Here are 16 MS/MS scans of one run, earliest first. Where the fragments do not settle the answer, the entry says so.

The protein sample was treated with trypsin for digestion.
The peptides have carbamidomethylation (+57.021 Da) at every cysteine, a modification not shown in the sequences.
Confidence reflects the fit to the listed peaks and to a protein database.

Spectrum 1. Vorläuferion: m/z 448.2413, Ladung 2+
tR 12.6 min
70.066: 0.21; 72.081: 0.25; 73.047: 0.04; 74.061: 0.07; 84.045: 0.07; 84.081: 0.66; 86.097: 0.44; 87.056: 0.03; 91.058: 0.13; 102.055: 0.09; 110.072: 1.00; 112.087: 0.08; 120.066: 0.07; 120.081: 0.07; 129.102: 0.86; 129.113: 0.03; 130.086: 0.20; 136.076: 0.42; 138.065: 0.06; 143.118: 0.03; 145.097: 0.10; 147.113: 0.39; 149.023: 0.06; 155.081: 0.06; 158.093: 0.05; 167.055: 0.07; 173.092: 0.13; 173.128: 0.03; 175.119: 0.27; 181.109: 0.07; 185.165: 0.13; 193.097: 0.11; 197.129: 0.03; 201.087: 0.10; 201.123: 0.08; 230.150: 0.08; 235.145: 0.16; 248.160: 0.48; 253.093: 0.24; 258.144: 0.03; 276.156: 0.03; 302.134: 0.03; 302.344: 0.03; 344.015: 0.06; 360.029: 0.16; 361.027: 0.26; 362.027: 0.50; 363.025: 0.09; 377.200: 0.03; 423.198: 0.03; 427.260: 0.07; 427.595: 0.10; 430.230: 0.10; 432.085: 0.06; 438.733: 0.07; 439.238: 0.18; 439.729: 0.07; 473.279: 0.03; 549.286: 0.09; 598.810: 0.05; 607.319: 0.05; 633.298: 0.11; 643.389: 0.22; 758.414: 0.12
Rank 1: HDGLVAQR
ID confidence: weak
Annotation: 110.072 imm H, 86.097 imm L/I, 175.119 y1, 72.081 imm V, 253.093 b2, 643.389 y6, 439.238 p-H2O++, 758.414 y7, 112.087 imm R-NH3, 439.729 p-NH3++, 84.045 imm Q-NH3, 158.093 y1-NH3, 423.198 b4, 473.279 y4, 129.113 imm R

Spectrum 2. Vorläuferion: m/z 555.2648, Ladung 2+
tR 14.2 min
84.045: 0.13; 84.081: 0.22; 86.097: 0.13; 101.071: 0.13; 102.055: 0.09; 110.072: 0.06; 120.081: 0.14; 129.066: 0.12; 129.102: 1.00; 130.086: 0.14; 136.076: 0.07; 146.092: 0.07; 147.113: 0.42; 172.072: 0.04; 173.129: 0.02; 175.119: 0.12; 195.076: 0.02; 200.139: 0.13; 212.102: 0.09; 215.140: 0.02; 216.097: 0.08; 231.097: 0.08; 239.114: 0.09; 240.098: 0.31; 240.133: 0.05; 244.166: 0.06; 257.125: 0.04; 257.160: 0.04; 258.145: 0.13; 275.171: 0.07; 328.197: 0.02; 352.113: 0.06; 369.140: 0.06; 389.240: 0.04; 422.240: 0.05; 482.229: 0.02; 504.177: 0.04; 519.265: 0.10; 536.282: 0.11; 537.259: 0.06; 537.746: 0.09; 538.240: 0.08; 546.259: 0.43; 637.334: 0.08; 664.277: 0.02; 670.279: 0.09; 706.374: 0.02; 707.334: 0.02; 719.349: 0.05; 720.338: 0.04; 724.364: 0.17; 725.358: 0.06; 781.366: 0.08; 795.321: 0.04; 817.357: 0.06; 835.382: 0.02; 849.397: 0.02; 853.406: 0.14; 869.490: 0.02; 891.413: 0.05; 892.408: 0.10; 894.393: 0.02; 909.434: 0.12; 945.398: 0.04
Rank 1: QQESTNFQK
ID confidence: very strong
Calculated mass: 1108.5149 Da
Precursor error: +0.1 ppm
Matched intensity: 64%
Bond coverage: 7 of 8
Annotation: 129.102 y1-H2O, 546.259 p-H2O++, 147.113 y1, 240.098 b2-NH3, 84.081 imm K-NH3, 724.364 y6, 130.086 y1-NH3, 853.406 y7, 120.081 imm F, 258.145 y2-NH3, 101.071 a1, 84.045 imm E-H2O, 536.282 y4, 239.114 b2-H2O, 102.055 imm E, 670.279 b6-H2O, 637.334 y5, 216.097 internal-TN, 275.171 y2, 369.140 b3-NH3, 422.240 y3, 257.125 b2, 945.398 b8-H2O, 257.160 y2-H2O, 707.334 y6-NH3, 482.229 y8-H2O++

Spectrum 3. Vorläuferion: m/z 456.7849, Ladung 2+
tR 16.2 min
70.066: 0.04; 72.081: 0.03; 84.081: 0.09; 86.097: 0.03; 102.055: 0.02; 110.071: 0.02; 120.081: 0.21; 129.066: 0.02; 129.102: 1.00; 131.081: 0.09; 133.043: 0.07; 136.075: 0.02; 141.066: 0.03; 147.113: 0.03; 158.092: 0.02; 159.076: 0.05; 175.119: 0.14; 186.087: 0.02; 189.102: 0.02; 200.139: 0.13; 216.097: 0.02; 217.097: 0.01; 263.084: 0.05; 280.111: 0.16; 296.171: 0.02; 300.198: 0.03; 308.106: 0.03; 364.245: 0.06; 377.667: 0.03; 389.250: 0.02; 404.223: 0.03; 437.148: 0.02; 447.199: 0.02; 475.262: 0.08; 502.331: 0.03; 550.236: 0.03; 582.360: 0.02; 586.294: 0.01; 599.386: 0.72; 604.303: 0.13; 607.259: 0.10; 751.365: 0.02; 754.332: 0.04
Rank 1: GGAKPITIR
ID confidence: strong
Calculated mass: 911.5553 Da
Precursor error: -0.0 ppm
Matched intensity: 33%
Bond coverage: 5 of 8
Annotation: 599.386 y5, 175.119 y1, 84.081 imm K-NH3, 364.245 y6++, 70.066 imm P, 86.097 imm L/I, 300.198 y5++, 502.331 y4, 186.087 b3, 158.092 a3, 296.171 b4-H2O, 389.250 y3, 582.360 y5-NH3

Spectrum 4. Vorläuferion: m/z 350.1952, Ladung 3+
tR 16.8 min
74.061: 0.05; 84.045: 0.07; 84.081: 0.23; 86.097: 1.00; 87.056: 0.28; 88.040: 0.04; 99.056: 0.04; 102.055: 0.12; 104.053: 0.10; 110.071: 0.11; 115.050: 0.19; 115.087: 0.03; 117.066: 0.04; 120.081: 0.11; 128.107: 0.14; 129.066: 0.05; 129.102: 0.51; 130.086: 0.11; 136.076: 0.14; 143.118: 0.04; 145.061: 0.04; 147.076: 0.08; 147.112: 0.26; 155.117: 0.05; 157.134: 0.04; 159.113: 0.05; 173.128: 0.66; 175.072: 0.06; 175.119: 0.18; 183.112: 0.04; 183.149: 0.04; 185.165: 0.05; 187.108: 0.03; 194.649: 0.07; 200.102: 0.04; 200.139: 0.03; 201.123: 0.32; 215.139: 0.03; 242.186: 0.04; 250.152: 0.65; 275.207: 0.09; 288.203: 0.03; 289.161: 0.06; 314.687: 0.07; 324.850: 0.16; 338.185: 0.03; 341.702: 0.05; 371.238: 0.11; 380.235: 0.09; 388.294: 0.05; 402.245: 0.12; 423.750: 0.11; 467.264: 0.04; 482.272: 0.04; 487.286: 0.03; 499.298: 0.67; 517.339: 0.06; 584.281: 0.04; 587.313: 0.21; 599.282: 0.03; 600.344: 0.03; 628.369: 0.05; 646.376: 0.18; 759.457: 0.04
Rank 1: MSLAEEIKK
ID confidence: moderate
Annotation: 86.097 imm L/I, 129.102 y1-H2O, 147.112 y1, 84.081 imm K-NH3, 646.376 y5, 102.055 imm E, 130.086 y1-NH3, 104.053 imm M, 275.207 y2, 194.649 y3++, 84.045 imm E-H2O, 314.687 y5-H2O++, 517.339 y4, 74.061 y1++, 388.294 y3, 628.369 y5-H2O

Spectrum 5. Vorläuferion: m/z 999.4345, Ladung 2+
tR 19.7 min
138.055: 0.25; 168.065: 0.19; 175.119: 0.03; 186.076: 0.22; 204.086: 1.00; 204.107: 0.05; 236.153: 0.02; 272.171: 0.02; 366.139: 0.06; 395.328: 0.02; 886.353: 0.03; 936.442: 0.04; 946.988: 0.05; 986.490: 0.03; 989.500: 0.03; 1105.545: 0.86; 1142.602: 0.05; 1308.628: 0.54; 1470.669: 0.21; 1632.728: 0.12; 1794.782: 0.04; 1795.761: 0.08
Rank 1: unassigned

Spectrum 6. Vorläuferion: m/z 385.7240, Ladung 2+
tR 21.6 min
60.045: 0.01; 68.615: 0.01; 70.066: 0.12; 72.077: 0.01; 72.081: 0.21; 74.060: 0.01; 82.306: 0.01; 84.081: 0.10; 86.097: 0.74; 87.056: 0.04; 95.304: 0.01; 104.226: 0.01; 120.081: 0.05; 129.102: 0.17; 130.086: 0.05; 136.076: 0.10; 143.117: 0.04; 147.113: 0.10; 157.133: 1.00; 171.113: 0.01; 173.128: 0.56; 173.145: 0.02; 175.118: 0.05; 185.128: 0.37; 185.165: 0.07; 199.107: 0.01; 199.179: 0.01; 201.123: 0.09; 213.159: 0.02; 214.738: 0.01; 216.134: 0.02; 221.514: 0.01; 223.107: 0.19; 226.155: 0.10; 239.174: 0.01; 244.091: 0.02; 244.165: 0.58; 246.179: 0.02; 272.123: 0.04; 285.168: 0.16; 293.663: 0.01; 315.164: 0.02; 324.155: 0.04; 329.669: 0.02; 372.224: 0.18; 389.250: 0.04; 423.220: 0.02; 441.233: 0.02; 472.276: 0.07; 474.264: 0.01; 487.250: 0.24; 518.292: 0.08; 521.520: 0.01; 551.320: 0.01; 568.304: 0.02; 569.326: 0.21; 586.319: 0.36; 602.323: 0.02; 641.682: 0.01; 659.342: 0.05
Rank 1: unidentified

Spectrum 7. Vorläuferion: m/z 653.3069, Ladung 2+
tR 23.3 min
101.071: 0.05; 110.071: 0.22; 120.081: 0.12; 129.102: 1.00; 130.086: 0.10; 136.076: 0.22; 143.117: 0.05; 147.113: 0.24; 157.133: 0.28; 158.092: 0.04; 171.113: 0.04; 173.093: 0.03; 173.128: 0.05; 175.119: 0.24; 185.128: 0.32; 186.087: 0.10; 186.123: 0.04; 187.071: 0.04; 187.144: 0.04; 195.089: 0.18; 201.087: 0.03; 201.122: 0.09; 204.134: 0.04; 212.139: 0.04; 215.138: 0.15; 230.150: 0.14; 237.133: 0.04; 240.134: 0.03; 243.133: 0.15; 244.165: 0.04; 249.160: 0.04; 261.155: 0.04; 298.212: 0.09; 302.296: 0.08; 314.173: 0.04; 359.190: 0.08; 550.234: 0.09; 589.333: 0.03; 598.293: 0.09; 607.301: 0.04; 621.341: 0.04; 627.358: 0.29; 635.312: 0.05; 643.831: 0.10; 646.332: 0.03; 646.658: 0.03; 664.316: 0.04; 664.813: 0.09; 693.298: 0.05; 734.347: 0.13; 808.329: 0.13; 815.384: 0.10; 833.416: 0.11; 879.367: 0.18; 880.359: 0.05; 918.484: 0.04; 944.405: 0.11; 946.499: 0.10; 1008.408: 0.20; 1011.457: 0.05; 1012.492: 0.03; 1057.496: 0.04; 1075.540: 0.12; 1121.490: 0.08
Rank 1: AIIEADNEM[Oxidation]QR
ID confidence: strong
Calculated mass: 1304.6031 Da
Precursor error: -2.9 ppm
Matched intensity: 27%
Bond coverage: 6 of 10
Annotation: 185.128 b2, 157.133 a2, 175.119 y1, 1008.408 y8, 879.367 y7, 808.329 y6, 944.405 y8-CH4SO, 298.212 b3, 1121.490 y9, 101.071 imm Q, 693.298 y5, 158.092 y1-NH3, 1057.496 y9-CH4SO, 314.173 internal-IEA

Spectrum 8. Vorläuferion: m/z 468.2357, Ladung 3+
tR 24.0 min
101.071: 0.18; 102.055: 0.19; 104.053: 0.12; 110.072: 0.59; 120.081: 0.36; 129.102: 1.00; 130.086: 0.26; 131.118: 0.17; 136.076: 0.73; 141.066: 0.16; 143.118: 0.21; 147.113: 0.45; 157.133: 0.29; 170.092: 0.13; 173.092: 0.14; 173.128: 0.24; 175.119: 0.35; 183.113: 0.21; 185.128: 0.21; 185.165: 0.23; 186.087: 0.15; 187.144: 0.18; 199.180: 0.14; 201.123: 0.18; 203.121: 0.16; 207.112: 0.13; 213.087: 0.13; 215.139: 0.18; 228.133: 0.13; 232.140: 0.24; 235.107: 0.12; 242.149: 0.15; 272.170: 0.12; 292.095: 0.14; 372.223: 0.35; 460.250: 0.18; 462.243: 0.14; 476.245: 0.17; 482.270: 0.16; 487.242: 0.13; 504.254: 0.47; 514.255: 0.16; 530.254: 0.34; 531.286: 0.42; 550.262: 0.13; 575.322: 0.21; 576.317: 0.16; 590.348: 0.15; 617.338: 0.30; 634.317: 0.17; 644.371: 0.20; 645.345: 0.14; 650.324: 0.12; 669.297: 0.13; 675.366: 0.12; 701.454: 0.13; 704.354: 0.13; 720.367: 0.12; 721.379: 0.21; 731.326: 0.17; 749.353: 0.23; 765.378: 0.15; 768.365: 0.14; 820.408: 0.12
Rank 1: not identified

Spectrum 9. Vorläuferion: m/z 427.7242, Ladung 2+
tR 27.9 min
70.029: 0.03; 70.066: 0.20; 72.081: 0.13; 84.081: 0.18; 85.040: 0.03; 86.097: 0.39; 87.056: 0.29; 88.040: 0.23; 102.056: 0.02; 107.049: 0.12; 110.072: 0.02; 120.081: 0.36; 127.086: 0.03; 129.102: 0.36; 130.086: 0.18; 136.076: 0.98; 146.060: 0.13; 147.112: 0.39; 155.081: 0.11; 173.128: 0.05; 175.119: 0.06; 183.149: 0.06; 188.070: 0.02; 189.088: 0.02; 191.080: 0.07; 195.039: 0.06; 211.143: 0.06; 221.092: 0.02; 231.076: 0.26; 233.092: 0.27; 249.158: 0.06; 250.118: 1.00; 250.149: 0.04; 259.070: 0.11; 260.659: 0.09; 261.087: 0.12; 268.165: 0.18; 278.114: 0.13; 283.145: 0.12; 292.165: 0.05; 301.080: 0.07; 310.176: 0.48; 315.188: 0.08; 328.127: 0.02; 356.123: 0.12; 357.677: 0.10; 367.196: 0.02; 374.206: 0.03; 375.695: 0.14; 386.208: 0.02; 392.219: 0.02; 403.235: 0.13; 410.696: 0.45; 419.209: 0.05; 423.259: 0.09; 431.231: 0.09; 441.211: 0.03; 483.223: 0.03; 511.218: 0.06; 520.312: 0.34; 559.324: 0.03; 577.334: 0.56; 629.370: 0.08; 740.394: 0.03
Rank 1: NYGPLYK
ID confidence: strong
Calculated mass: 853.4334 Da
Precursor error: +0.5 ppm
Matched intensity: 64%
Bond coverage: 6 of 6
Annotation: 250.118 a2, 136.076 imm Y, 577.334 y5, 310.176 y2, 147.112 y1, 86.097 imm L/I, 129.102 y1-H2O, 520.312 y4, 87.056 a1, 70.066 imm P, 84.081 imm K-NH3, 130.086 y1-NH3, 268.165 internal-GPL, 278.114 b2, 261.087 b2-NH3, 155.081 internal-GP, 431.231 internal-YGPL, 260.659 y4++, 423.259 y3, 183.149 internal-PL-CO, 211.143 internal-PL, 419.209 p-NH3++, 292.165 y2-H2O, 374.206 internal-PLY, 127.086 internal-GP-CO, 740.394 y6, 221.092 internal-YG

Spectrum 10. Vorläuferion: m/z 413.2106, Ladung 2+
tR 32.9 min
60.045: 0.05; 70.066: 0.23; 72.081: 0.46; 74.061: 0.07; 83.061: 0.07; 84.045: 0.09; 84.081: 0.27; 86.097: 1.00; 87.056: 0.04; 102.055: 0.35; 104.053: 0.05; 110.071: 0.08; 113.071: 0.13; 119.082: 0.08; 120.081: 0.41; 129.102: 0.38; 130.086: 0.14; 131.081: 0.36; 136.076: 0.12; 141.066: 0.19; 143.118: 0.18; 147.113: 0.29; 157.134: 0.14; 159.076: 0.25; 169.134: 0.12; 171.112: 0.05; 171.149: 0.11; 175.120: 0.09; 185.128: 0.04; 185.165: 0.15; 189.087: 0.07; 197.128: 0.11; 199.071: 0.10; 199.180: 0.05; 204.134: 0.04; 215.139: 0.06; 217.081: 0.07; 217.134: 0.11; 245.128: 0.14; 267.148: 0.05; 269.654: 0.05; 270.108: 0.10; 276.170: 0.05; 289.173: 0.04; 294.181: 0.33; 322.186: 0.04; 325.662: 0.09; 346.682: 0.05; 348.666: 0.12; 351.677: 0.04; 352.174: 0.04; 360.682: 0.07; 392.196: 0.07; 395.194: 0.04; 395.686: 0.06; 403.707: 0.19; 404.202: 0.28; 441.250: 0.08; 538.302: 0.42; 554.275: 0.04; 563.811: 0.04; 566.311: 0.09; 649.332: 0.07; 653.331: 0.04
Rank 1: ASEPFFK
ID confidence: strong
Calculated mass: 824.4069 Da
Precursor error: -0.3 ppm
Matched intensity: 49%
Bond coverage: 5 of 6
Annotation: 538.302 y4, 120.081 imm F, 129.102 y1-H2O, 131.081 a2, 102.055 imm E, 294.181 y2, 147.113 y1, 404.202 p-H2O++, 84.081 imm K-NH3, 159.076 b2, 70.066 imm P, 141.066 b2-H2O, 130.086 y1-NH3, 270.108 b3-H2O, 325.662 y5-NH3++, 84.045 imm E-H2O, 441.250 y3, 649.332 y5-H2O, 392.196 internal-PFF, 269.654 y4++, 276.170 y2-H2O, 60.045 imm S

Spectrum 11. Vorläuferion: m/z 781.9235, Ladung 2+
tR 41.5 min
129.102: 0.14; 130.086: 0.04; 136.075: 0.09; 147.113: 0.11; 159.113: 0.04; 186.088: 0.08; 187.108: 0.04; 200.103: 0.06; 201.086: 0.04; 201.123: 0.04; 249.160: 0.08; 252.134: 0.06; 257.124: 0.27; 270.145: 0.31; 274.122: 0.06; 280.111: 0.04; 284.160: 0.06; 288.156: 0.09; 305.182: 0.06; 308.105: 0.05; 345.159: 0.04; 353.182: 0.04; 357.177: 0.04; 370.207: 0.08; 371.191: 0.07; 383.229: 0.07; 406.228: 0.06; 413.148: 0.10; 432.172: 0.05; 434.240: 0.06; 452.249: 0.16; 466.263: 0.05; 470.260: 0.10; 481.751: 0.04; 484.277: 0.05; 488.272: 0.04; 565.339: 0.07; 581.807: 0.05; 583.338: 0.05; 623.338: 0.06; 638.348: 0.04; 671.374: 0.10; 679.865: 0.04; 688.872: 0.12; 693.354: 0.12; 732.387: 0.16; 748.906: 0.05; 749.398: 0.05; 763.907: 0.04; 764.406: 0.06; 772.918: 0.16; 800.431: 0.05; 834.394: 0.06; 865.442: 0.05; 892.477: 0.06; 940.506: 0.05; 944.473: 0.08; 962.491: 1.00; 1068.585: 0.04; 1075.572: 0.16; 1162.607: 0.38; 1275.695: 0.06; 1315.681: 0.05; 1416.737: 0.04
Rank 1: no peptide assigned

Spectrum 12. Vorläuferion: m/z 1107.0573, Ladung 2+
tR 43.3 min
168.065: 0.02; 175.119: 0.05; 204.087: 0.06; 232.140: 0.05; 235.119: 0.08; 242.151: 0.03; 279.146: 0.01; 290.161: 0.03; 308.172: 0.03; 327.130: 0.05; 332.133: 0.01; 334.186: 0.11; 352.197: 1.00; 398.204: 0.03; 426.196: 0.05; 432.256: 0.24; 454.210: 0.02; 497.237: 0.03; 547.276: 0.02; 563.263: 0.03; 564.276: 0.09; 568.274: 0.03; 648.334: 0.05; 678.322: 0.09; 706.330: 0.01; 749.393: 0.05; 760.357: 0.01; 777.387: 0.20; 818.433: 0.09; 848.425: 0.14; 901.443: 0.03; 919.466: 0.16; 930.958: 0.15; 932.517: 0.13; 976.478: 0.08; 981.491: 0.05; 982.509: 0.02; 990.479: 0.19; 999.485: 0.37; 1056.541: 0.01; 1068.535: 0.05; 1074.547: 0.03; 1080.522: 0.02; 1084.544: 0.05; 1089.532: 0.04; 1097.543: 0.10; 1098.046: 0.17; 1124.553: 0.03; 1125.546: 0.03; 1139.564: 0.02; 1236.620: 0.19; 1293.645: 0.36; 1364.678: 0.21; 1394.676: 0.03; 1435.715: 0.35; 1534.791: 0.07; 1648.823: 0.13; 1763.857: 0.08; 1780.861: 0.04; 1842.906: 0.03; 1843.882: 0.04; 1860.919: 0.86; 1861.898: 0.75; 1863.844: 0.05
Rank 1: no reliable match

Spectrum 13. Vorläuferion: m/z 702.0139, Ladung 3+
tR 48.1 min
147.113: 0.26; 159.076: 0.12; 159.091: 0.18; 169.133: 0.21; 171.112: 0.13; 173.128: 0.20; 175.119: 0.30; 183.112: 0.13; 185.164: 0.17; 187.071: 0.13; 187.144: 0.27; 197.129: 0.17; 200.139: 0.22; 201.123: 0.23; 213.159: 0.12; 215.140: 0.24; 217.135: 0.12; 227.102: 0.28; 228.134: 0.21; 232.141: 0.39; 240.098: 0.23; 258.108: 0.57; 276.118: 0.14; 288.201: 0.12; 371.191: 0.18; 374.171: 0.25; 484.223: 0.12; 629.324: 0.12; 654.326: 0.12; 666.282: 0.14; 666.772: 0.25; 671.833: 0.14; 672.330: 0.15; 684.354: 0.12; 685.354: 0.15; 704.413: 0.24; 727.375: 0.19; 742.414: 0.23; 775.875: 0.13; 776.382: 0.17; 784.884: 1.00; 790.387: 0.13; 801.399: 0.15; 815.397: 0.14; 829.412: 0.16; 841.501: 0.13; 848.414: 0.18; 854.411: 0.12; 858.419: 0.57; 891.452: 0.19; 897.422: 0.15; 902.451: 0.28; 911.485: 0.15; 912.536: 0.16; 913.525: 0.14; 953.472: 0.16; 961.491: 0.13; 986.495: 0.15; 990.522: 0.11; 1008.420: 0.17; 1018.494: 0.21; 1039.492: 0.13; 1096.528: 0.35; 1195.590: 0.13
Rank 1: unknown

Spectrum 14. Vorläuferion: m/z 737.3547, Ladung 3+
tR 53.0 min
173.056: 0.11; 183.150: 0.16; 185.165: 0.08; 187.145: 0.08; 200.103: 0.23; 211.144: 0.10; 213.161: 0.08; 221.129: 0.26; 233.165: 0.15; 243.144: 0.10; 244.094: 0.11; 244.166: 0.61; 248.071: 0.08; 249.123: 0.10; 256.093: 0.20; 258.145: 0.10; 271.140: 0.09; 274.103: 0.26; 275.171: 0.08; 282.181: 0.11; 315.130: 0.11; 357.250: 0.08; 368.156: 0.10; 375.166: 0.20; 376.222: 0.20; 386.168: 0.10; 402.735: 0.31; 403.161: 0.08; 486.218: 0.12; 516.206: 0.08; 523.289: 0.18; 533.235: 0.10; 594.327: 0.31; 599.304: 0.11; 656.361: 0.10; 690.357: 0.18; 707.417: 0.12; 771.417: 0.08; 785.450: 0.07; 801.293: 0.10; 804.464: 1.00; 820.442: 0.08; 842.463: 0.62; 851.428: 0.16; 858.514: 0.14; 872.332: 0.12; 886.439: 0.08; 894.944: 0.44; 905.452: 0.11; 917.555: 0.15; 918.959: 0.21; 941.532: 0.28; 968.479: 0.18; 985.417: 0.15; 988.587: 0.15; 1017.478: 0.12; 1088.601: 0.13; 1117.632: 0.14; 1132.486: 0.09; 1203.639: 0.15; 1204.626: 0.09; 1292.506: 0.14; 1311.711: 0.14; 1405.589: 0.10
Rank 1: unidentified
Part of the spectrum fits: AAGADFVGAEDLIPK (2+), giving 200.103 b3, 244.166 y2, 271.140 b4, 357.250 y3, 386.168 b5, 533.235 b6, 842.463 y8, 941.532 y9, 1088.601 y10

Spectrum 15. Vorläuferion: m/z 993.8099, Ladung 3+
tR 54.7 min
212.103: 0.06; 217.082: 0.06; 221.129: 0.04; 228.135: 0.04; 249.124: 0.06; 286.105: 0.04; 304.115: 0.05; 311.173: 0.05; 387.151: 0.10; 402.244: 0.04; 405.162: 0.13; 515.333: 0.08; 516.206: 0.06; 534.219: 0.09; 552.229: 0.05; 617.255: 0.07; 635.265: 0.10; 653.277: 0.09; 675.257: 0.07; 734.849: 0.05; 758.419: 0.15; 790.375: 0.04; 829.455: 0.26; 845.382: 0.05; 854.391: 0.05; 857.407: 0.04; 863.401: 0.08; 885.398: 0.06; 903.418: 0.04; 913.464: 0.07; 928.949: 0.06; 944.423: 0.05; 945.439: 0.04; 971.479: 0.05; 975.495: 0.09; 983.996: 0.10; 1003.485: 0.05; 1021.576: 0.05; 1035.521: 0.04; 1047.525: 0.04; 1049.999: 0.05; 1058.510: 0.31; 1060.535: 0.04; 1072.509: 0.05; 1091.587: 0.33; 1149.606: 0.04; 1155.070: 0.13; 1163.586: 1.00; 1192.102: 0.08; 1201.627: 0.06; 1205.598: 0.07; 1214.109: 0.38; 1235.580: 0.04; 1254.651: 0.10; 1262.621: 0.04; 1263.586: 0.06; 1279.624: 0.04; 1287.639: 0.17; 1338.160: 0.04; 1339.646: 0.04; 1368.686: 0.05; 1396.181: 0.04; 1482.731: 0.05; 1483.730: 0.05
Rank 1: not identified

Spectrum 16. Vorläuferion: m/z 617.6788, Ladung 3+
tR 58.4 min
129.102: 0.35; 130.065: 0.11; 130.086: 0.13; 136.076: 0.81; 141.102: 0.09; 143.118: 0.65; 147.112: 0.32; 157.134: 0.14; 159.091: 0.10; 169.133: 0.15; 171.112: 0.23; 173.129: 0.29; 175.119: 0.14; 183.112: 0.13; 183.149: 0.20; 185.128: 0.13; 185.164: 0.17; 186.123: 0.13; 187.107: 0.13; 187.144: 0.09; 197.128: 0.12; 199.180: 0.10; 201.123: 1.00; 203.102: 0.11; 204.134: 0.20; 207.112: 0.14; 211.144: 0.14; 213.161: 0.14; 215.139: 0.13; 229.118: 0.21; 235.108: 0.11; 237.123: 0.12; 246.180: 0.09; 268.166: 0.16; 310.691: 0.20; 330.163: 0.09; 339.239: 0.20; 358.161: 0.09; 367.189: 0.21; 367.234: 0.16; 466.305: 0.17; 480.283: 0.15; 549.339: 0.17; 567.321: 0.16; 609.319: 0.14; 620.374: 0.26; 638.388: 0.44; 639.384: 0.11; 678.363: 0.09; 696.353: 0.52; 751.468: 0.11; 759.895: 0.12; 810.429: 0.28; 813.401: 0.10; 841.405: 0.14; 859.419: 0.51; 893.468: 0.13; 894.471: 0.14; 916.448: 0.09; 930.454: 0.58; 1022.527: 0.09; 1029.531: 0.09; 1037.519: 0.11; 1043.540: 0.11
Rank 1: unidentified